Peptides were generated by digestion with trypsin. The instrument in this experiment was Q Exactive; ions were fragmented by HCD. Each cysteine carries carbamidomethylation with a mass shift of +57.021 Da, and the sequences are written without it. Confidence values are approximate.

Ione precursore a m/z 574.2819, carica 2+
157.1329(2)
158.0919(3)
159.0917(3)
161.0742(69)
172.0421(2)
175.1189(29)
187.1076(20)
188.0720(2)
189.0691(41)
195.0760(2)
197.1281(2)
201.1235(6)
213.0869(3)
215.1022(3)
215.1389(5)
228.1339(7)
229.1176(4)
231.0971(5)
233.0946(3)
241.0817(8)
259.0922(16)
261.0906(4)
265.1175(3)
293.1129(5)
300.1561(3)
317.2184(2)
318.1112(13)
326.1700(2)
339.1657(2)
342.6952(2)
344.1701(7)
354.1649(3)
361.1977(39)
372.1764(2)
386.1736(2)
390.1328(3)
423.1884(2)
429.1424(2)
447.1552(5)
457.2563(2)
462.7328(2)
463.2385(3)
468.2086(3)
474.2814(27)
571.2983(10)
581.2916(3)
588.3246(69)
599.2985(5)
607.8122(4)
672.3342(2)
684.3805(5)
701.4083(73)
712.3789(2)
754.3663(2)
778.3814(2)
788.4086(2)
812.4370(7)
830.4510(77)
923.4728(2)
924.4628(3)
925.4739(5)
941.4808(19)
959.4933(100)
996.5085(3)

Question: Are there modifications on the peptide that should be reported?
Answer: No reportable modification.

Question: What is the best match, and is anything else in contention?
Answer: GMEELNLWR (99%)

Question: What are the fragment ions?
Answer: 959.49 -> y7 | 830.45 -> y6 | 701.41 -> y5 | 588.32 -> y4 | 161.07 -> a2 | 189.07 -> b2 | 361.20 -> y2 | 175.12 -> y1 | 474.28 -> y3 | 941.48 -> y7-H2O | 259.09 -> EE internal | 318.11 -> b3 | 571.30 -> y4-NH3 | 241.08 -> EE-H2O internal | 344.17 -> y2-NH3 | 228.13 -> LN internal | 812.44 -> y6-H2O | 231.10 -> EE-CO internal | 447.16 -> b4 | 684.38 -> y5-NH3 | 261.09 -> ME internal | 354.16 -> EEL-H2O internal | 390.13 -> MEE internal | 158.09 -> y1-NH3 | 159.09 -> immonium W | 233.09 -> ME-CO internal | 342.70 -> y5-NH3(2+) | 372.18 -> EEL internal | 429.14 -> b4-H2O | 457.26 -> y3-NH3
Probably co-isolated: DVYEAFAHDDIQGLK [z=3] - 215.10 -> b2 | 317.22 -> y3 | 788.41 -> y7 | 925.47 -> y8 | 996.51 -> y9